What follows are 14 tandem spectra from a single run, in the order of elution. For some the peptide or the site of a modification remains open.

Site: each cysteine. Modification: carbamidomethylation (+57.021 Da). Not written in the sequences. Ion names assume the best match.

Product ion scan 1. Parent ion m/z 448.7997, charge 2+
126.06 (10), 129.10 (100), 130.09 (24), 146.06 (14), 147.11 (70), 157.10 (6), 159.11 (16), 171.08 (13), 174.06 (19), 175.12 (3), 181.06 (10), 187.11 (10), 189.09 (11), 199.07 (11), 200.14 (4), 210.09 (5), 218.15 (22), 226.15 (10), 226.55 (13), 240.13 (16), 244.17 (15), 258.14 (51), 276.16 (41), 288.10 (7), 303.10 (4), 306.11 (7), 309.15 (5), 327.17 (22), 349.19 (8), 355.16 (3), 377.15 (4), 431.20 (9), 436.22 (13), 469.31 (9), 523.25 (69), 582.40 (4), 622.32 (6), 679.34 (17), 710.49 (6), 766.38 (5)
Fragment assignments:
| m/z | ion |
|---|---|
| 147.11 | y1 |
| 244.17 | y2 |
| 469.31 | y4 |
| 582.40 | y5 |
| 710.49 | y6 |
| 187.11 | b2 |
| 129.10 | y1-H2O |
| 130.09 | y1-NH3 |
| 226.15 | y2-H2O |
| 159.11 | a2 |
ID: SVKLPKPK, near certain, 99%
PTMs: none; Chemical formula: C42H77N11O10; Monoisotopic mass: 895.5855 Da; Mass error: -0.7 ppm; Source protein: Uncharacterized protein (Ferpe_1694, H9UE09); Location: 62-69; Measured neutral mass: 895.585 Da; Order taken from the database: S1-V2, P5-K6

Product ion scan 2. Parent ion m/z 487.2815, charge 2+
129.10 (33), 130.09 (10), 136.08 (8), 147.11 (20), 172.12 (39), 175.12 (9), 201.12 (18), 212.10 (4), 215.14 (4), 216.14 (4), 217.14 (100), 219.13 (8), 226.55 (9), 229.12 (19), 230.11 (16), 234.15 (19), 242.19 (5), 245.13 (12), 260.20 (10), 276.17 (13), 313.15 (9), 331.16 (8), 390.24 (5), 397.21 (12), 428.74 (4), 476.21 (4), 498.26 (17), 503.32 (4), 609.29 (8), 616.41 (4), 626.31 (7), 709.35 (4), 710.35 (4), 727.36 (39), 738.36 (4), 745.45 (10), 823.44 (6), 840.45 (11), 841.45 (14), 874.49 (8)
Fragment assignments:
| m/z | ion |
|---|---|
| 147.11 | y1 |
| 390.24 | y3 |
| 503.32 | y4 |
| 616.41 | y5 |
| 745.45 | y6 |
| 874.49 | y7 |
| 229.12 | b2 |
| 129.10 | y1-H2O |
| 130.09 | y1-NH3 |
| 428.74 | y7-H2O++ |
| 201.12 | a2 |
ID: VEELLKDK, near certain, 99%
PTMs: none; Chemical formula: C43H76N10O15; Monoisotopic mass: 972.5492 Da; Mass error: -0.7 ppm; Source protein: Ribosome maturation factor RimM (rimM, H9UBZ2); Location: 5-12; Measured neutral mass: 972.548 Da; Order taken from the database: K6-D7
Probable second peptide in the scan: MLTQTYSK, 2+, precursor 486.25. Ions: y2 234.15, b2 245.13, y3 397.21, y4 498.26, y5 626.31, y6 727.36, y7 840.45

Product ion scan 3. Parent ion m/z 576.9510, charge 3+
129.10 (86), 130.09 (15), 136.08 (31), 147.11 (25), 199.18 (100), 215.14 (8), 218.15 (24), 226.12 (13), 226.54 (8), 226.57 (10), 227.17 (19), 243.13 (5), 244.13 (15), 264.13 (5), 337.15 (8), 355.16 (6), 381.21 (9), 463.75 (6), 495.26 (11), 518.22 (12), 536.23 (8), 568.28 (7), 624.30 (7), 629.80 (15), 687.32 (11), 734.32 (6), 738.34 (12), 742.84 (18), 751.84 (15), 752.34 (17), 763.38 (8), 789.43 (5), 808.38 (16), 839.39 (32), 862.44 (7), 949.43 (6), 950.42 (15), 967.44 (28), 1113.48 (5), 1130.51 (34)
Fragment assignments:
| m/z | ion |
|---|---|
| 147.11 | y1 |
| 218.15 | y2 |
| 381.21 | y3 |
| 495.26 | y4 |
| 624.30 | y5 |
| 738.34 | y6 |
| 839.39 | y7 |
| 967.44 | y8 |
| 1130.51 | y9 |
| 629.80 | y10++ |
| 687.32 | y11++ |
| 751.84 | y12++ |
| 808.38 | y13++ |
| 227.17 | b2 |
| 129.10 | y1-H2O |
| 130.09 | y1-NH3 |
| 949.43 | y8-H2O |
| 950.42 | y8-NH3 |
| 1113.48 | y9-NH3 |
| 742.84 | y12-H2O++ |
| 199.18 | a2 |
| 215.14 | internal LE-CO |
| 243.13 | internal LE |
| 244.13 | internal DK |
| 536.23 | internal EDKY |
| 136.08 | Y immonium |
| 752.34 | y12++ isotope |
ID: LLEDKYQTNENYAK, near certain, 99%
PTMs: none; Chemical formula: C76H117N19O27; Monoisotopic mass: 1727.8366 Da; Mass error: -3.2 ppm; Source protein: S-layer protein (Ferpe_0956, H9UC23); Location: 440-453; Measured neutral mass: 1727.831 Da; Order taken from the database: none

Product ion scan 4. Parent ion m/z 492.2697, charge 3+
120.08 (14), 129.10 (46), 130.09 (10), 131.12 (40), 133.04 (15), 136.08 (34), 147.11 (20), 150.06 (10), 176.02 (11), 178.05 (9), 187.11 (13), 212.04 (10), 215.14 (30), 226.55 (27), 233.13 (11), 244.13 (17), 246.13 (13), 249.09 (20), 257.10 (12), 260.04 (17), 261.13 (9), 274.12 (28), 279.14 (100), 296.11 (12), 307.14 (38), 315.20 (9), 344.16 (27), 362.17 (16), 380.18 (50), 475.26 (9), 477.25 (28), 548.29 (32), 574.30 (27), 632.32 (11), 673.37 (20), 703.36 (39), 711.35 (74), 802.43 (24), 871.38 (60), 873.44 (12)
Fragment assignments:
| m/z | ion |
|---|---|
| 147.11 | y1 |
| 632.32 | y5 |
| 703.36 | y6 |
| 802.43 | y7 |
| 574.30 | b6 |
| 673.37 | b7 |
| 129.10 | y1-H2O |
| 130.09 | y1-NH3 |
| 279.14 | b6-NH3++ |
ID: M(ox)KAGGIVVAENLEK, very likely, 90%
PTMs: oxidation on M1; Chemical formula: C63H111N17O21S; Monoisotopic mass: 1473.7861 Da; Mass error: +0.8 ppm; Source protein: Succinyl-CoA synthetase, beta subunit (Ferpe_0305, H9UAA3); Location: 59-72; Measured neutral mass: 1473.787 Da; Order taken from the database: M1-I6, E10-E13
Probable second peptide in the scan: ICYAGLCK, 2+, precursor 492.74. Ions: b2 274.12, y2 307.14, y4 477.25, y5 548.29, y6 711.35, y7 871.38

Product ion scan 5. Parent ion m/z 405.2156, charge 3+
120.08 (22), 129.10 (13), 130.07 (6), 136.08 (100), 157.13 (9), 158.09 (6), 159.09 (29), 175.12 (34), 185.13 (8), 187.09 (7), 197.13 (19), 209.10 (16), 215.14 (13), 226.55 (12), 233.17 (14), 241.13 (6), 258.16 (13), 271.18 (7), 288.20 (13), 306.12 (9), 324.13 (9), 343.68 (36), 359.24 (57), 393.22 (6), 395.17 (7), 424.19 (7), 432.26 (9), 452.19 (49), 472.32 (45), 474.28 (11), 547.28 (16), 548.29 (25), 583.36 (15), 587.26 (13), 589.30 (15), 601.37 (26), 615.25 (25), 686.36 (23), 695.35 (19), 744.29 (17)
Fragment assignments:
| m/z | ion |
|---|---|
| 175.12 | y1 |
| 474.28 | y4 |
| 589.30 | y5 |
| 686.36 | y6 |
| 343.68 | y6++ |
| 393.22 | y7++ |
| 158.09 | y1-NH3 |
| 215.14 | a2 |
| 159.09 | W immonium |
ID: ELWVPDKNGR, near certain, 99%
PTMs: none; Chemical formula: C54H84N16O16; Monoisotopic mass: 1212.6251 Da; Mass error: -0.1 ppm; Source protein: Aldose 1-epimerase (Ferpe_1907, H9UEL3); Location: 48-57; Measured neutral mass: 1212.625 Da; Order taken from the database: E1-W3, K7-G9
Probable second peptide in the scan: HADAGYEIAIR, 3+, precursor 405.88. Ions: b2 209.10, y2 288.20, b3 324.13, y3 359.24, b4 395.17, b5 452.19, y4 472.32, y5 601.37, b6 615.25, b7 744.29

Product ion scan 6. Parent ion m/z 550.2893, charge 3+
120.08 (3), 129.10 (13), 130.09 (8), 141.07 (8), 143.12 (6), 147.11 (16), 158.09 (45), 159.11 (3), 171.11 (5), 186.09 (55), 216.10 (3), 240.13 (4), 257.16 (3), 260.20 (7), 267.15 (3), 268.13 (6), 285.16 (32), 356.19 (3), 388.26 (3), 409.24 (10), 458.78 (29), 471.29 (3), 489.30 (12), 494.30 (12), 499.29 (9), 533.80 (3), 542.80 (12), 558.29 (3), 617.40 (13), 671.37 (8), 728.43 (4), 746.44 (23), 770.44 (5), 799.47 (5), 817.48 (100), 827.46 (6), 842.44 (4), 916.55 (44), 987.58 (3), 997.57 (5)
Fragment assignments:
| m/z | ion |
|---|---|
| 147.11 | y1 |
| 260.20 | y2 |
| 129.10 | y1-H2O |
| 130.09 | y1-NH3 |
| 159.11 | a2 |
| 120.08 | F immonium |
ID: VSQFENDNDKVLIK, toss-up, 60%; or anything else, toss-up, 40%
Measured neutral mass: 1647.846 Da

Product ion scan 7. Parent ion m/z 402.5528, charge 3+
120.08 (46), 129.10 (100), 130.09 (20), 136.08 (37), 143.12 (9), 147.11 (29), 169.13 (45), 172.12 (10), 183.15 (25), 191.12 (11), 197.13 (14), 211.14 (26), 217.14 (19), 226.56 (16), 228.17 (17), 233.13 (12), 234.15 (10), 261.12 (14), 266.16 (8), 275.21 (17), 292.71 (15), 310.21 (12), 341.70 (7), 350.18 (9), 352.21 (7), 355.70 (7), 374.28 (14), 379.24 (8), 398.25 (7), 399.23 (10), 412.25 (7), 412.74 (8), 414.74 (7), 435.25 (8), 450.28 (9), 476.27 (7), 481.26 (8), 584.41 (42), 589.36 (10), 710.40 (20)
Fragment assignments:
| m/z | ion |
|---|---|
| 147.11 | y1 |
| 234.15 | y2 |
| 476.27 | y4 |
| 589.36 | y5 |
| 481.26 | y8++ |
| 129.10 | y1-H2O |
| 130.09 | y1-NH3 |
| 414.74 | y7-H2O++ |
| 217.14 | a2 |
ID: MLDEKLELSK, near certain, 99%
PTMs: none; Chemical formula: C52H92N12O18S; Monoisotopic mass: 1204.6373 Da; Mass error: -0.6 ppm; Source protein: Adenylosuccinate synthetase (purA, H9UDX1); Location: 111-120; Measured neutral mass: 1204.637 Da; Order taken from the database: M1-L2, D3-K5, E7-L8

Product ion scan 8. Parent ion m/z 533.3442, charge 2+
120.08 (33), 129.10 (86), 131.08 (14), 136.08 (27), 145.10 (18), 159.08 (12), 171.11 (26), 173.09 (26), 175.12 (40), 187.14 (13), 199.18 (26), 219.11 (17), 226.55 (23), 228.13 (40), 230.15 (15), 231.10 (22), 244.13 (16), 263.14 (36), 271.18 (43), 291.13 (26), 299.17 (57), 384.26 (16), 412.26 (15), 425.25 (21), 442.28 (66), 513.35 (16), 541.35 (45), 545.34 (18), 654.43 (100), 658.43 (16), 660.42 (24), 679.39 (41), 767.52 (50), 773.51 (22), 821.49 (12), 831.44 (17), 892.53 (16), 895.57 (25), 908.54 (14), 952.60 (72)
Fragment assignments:
| m/z | ion |
|---|---|
| 175.12 | y1 |
| 442.28 | y4 |
| 541.35 | y5 |
| 271.18 | y5++ |
| 654.43 | y6 |
| 767.52 | y7 |
| 384.26 | y7++ |
| 895.57 | y9 |
| 952.60 | y10 |
| 171.11 | b2 |
| 228.13 | b3 |
| 299.17 | b4 |
| 412.26 | b5 |
| 425.25 | y4-NH3 |
ID: IGGAILVPGIR, near certain, 99%
PTMs: none; Chemical formula: C49H88N14O12; Monoisotopic mass: 1064.6706 Da; Mass error: +3.0 ppm; Source protein: Orotidine 5'-phosphate decarboxylase (Ferpe_0841, H9UBR4); Location: 165-175; Measured neutral mass: 1064.674 Da; Order taken from the database: P8-I10

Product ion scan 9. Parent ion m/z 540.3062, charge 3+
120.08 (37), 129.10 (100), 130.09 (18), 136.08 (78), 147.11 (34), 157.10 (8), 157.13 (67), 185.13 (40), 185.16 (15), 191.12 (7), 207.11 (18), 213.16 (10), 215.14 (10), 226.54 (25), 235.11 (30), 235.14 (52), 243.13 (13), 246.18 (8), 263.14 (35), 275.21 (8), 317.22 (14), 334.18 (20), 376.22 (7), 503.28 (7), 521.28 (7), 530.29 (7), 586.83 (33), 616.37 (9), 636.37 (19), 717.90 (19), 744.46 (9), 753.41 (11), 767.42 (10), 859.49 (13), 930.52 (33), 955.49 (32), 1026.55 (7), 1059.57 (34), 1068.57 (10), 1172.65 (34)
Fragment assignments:
| m/z | ion |
|---|---|
| 147.11 | y1 |
| 246.18 | y2 |
| 317.22 | y3 |
| 503.28 | y5 |
| 616.37 | y6 |
| 744.46 | y7 |
| 859.49 | y8 |
| 930.52 | y9 |
| 1059.57 | y10 |
| 530.29 | y10++ |
| 1172.65 | y11 |
| 586.83 | y11++ |
| 636.37 | y12++ |
| 717.90 | y13++ |
| 753.41 | y14++ |
| 185.13 | b2 |
| 129.10 | y1-H2O |
| 130.09 | y1-NH3 |
| 521.28 | y10-H2O++ |
| 157.13 | a2 |
| 185.16 | internal VL-CO |
| 207.11 | internal AY-CO |
| 213.16 | internal VL |
| 215.14 | internal LE-CO |
| 235.11 | internal AY |
| 235.14 | internal YV-CO |
| 243.13 | internal LE |
| 263.14 | internal YV |
| 334.18 | internal AYV |
| 376.22 | internal YVL |
| 136.08 | Y immonium |
ID: IAYVLEADKLADAVK, near certain, 99%
PTMs: none; Chemical formula: C74H123N17O23; Monoisotopic mass: 1617.8978 Da; Mass error: -0.6 ppm; Source protein: Aminotransferase (Ferpe_1560, H9UDN4); Location: 372-386; Measured neutral mass: 1617.897 Da; Order taken from the database: A11-D12

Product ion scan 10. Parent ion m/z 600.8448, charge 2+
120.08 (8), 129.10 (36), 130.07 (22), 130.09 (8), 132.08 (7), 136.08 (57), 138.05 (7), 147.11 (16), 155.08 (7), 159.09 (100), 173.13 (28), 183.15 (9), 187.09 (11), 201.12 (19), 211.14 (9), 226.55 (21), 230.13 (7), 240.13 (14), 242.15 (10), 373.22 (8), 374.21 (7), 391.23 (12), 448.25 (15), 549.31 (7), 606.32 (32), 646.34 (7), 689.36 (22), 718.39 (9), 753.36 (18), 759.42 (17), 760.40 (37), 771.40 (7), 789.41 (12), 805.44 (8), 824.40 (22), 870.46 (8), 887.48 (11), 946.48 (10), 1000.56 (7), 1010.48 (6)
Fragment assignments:
| m/z | ion |
|---|---|
| 147.11 | y1 |
| 646.34 | y5 |
| 759.42 | y6 |
| 887.48 | y7 |
| 1000.56 | y8 |
| 201.12 | b2 |
| 129.10 | y1-H2O |
| 130.09 | y1-NH3 |
| 870.46 | y7-NH3 |
| 173.13 | a2 |
ID: SLLQLEEQLK, near certain, 99%
PTMs: none; Chemical formula: C53H93N13O18; Monoisotopic mass: 1199.6762 Da; Mass error: -0.9 ppm; Source protein: Chloramphenicol acetyltransferase (Ferpe_0117, H9U9T4); Location: 177-186; Measured neutral mass: 1199.675 Da; Order taken from the database: S1-L2, E6-L9
Probable second peptide in the scan: EKSPLYAWAM(ox)GTGPFK, 3+, precursor 600.30. Ions: y3 391.23, y4 448.25, y6 606.32, y7 753.36, b7 789.41, y8 824.40

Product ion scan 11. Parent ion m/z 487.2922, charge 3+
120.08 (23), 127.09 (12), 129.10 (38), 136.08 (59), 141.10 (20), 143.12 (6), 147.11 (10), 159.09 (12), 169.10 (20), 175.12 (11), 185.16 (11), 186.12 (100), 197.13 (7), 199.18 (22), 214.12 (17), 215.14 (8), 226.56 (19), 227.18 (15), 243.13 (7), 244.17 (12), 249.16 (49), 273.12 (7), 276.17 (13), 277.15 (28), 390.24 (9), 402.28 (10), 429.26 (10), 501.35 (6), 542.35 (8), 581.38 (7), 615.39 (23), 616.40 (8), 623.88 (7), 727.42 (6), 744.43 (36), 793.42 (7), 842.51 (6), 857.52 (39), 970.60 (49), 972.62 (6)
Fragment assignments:
| m/z | ion |
|---|---|
| 147.11 | y1 |
| 402.28 | y3 |
| 501.35 | y4 |
| 615.39 | y5 |
| 744.43 | y6 |
| 857.52 | y7 |
| 429.26 | y7++ |
| 970.60 | y8 |
| 542.35 | y9++ |
| 623.88 | y10++ |
| 214.12 | b2 |
| 129.10 | y1-H2O |
| 186.12 | a2 |
| 199.18 | internal IL-CO |
| 227.18 | internal IL |
| 243.13 | internal LE |
| 249.16 | internal YI-CO |
| 277.15 | internal YI |
| 390.24 | internal YIL |
| 136.08 | Y immonium |
ID: NVYILLENVVRK, near certain, 99%
PTMs: none; Chemical formula: C67H114N18O18; Monoisotopic mass: 1458.8558 Da; Mass error: -0.7 ppm; Source protein: Probable endonuclease 4 (nfo, H9UCY9); Location: 143-154; Measured neutral mass: 1458.855 Da; Order taken from the database: N1-V2, V10-R11

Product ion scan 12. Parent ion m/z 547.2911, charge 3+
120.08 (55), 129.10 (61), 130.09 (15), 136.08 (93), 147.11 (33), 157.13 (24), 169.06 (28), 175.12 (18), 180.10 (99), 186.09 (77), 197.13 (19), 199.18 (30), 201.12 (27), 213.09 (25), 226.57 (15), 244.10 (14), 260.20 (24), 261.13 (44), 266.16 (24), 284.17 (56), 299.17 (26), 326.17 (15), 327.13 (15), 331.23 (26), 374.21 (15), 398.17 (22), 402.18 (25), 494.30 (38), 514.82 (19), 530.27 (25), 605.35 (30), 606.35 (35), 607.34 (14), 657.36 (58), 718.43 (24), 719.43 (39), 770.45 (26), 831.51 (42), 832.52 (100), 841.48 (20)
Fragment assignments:
| m/z | ion |
|---|---|
| 147.11 | y1 |
| 260.20 | y2 |
| 331.23 | y3 |
| 494.30 | y4 |
| 657.36 | y5 |
| 770.45 | y6 |
| 841.48 | y7 |
| 186.09 | b2 |
| 299.17 | b3 |
| 129.10 | y1-H2O |
| 130.09 | y1-NH3 |
| 169.06 | b2-NH3 |
| 398.17 | internal YYA |
| 136.08 | Y immonium |
ID: GQIIEEEALYYALK, near certain, 99%
PTMs: none; Chemical formula: C76H118N16O24; Monoisotopic mass: 1638.8505 Da; Mass error: +0.6 ppm; Source protein: Phosphoglycerate dehydrogenase-like oxidoreductase (Ferpe_0822, H9UBP5); Location: 233-246; Measured neutral mass: 1638.851 Da; Order taken from the database: G1-Q2, I4-E7
Probable second peptide in the scan: LM(ox)LISVLMR, 2+, precursor 546.32. Ions: y1 175.12, b2 261.13, b3 374.21, y5 605.35, y6 718.43, y7 831.51

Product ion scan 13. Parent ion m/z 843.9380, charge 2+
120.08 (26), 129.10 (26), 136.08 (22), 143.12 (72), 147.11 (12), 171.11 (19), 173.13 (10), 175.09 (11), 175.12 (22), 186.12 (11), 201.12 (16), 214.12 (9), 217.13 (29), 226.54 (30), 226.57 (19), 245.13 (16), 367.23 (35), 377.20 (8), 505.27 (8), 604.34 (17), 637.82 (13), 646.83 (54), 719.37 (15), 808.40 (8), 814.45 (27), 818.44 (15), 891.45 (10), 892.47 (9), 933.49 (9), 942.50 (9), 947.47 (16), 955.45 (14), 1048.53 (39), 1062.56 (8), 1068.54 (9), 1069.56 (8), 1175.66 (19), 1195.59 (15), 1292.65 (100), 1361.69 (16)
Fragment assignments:
| m/z | ion |
|---|---|
| 175.12 | y1 |
| 505.27 | y4 |
| 604.34 | y5 |
| 719.37 | y6 |
| 818.44 | y7 |
| 947.47 | y8 |
| 1048.53 | y9 |
| 1195.59 | y10 |
| 1292.65 | y11 |
| 646.83 | y11++ |
| 637.82 | y11-H2O++ |
| 143.12 | internal LG-CO |
| 171.11 | internal LG |
| 217.13 | internal PF-CO |
| 245.13 | internal PF |
| 120.08 | F immonium |
ID: (pyro)-QLGIPFTEVDVSKDR, near certain, 99%
PTMs: cyclisation to pyroglutamate on the N-terminus; Chemical formula: C75H119N19O25; Monoisotopic mass: 1685.8625 Da; Mass error: -0.6 ppm; Source protein: Glutaredoxin-like protein, YruB-family (Ferpe_1184, H9UCN4); Location: 26-40; Measured neutral mass: 1685.861 Da; Order taken from the database: Q1-I4, S12-D14

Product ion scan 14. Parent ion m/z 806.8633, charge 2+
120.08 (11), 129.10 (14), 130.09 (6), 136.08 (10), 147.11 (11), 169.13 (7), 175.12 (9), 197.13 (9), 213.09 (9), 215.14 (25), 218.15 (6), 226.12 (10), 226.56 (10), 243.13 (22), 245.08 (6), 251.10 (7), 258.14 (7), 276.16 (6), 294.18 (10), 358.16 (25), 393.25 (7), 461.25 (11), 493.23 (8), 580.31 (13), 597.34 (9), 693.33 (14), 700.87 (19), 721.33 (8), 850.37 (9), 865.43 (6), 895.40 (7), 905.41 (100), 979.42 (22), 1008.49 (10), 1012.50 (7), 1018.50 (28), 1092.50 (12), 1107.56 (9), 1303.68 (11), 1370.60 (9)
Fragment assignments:
| m/z | ion |
|---|---|
| 147.11 | y1 |
| 218.15 | y2 |
| 461.25 | y4 |
| 721.33 | y6 |
| 850.37 | y7 |
| 979.42 | y8 |
| 1092.50 | y9 |
| 1370.60 | y11 |
| 243.13 | b2 |
| 358.16 | b3 |
| 129.10 | y1-H2O |
| 130.09 | y1-NH3 |
| 215.14 | a2 |
| 136.08 | Y immonium |
ID: LEDYIEEMEGWAK, near certain, 99%
PTMs: none; Chemical formula: C72H105N15O25S; Monoisotopic mass: 1611.7127 Da; Mass error: -0.4 ppm; Source protein: Phosphoesterase (MutT family) (Ferpe_1972, H9UES7); Location: 177-189; Measured neutral mass: 1611.712 Da; Order taken from the database: L1-E2, M8-E9, G10-W11

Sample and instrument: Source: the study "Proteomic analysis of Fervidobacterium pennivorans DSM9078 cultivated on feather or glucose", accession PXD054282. The specimen is from Fervidobacterium pennivorans DSM 9078. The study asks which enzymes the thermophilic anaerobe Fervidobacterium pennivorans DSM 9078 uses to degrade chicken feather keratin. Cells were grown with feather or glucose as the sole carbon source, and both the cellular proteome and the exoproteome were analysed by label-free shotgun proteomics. Recorded for this sample: strain: DSM 9078; genome: CP003260. Enzyme used for proteolysis: trypsin. The experiment used Orbitrap Exploris 480 as its mass spectrometer.